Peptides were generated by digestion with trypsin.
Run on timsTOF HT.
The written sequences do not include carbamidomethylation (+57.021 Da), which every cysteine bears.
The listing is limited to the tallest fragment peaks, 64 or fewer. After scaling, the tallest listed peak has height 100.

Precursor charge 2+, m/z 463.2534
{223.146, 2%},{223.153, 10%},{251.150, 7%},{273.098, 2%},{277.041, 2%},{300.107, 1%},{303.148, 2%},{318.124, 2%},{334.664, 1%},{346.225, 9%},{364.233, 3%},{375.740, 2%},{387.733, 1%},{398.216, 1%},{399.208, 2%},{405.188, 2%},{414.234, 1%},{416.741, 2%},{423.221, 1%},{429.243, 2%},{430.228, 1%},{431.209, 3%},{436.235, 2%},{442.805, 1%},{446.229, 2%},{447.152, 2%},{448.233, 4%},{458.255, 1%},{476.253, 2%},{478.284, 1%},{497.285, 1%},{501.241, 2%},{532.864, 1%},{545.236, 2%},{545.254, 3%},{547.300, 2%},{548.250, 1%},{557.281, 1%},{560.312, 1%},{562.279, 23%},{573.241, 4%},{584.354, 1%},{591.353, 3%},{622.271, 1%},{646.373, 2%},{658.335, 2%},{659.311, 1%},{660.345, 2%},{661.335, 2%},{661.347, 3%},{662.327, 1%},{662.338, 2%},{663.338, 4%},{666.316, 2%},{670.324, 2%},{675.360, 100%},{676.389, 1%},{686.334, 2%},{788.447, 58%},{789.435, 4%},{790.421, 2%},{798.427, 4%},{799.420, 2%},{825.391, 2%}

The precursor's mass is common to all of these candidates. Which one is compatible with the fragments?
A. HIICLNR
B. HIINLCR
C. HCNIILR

B, peptide HIINLCR. Looking at matched b and y ions, we get 5 for A, 8 for B and 1 for C.

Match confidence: 99%
Fragment annotation: 675.360 = y5, 788.447 = y6, 562.279 = y4, 223.153 = a2, 346.225 = b3-H2O, 251.150 = b2, 448.233 = y3, 545.254 = y4-NH3, 591.353 = b5, 364.233 = b3, 431.209 = y3-NH3, 658.335 = y5-NH3, 318.124 = y2-NH3, 478.284 = b4